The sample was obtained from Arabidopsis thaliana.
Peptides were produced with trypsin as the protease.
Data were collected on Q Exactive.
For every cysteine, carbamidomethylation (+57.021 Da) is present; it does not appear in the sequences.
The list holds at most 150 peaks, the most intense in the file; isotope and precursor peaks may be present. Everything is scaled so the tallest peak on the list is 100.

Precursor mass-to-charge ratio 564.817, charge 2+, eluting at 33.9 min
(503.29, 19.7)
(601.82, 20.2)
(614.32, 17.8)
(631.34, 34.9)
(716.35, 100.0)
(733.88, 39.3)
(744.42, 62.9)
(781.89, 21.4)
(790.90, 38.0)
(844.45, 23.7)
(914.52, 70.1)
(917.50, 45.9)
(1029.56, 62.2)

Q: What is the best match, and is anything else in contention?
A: VDGLIQNLEK
Match probability: 99%
Other candidates: none close

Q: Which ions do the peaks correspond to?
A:
503.29  y4
614.32  y5-NH3
631.34  y5
744.42  y6
914.52  y8
1029.56  y9

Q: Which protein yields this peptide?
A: Mitochondrial proton/calcium exchanger protein (LETM1, F4J9G6), residues 661 to 670; it is shared, with other genes numbering 3.

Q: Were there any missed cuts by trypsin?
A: No.